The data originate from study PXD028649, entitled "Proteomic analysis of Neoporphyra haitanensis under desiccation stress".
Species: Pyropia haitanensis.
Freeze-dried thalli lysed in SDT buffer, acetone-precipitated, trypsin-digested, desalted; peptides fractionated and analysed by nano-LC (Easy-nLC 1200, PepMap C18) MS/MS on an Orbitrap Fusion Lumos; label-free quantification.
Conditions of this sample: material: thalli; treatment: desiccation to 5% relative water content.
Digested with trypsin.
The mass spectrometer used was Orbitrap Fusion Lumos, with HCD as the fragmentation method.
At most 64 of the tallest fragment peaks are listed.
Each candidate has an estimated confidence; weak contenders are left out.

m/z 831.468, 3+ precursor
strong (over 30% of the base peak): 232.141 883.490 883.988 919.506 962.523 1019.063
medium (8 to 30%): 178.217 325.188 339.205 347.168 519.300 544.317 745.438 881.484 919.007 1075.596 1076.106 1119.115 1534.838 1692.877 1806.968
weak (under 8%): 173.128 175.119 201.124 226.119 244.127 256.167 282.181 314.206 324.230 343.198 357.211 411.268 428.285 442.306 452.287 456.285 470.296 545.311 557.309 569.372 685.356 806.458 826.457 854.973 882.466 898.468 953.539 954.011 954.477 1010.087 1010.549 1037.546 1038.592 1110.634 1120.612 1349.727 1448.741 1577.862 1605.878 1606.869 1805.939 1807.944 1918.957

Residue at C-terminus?
Arginine (R).

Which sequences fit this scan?
VGVSLLSAGGSVVLTDRPVQPLN[Deamidated]GR
Confidence in the match: 0.99

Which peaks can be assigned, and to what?
internal SL-28 at 173.128; y1 at 175.119; internal SL at 201.124; internal QP at 226.119; y2 at 232.141; internal GVS at 244.127; b3 at 256.167; internal SLL at 314.206; b4-18 at 325.188; internal QPL at 339.205; b4 at 343.198; y3 at 347.168; a5 at 428.285; b5 at 456.285; y9^2 at 519.300; y5 at 557.309; b6 at 569.372; y6 at 685.356; b17^2 at 806.458; y15^2 at 826.457; b18^2 at 854.973; y8 at 881.484; y17^2 at 883.490; y17^2 13C at 883.988; y18^2 at 919.007; y18^2 13C at 919.506; y19-17^2 at 954.011; y19^2 at 962.523; y20-17^2 at 1010.549; y20^2 at 1019.063; y21^2 at 1075.596; y21^2 13C at 1076.106; y22^2 at 1119.115; y12-17 at 1349.727

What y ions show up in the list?
y1, y2, y3, y5, y6, y8, y9, y15, y17, y18, y19, y20, y21 and y22.

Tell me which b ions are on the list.
b3, b4, b5, b6, b17 and b18.

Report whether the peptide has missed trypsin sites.
Count: 0.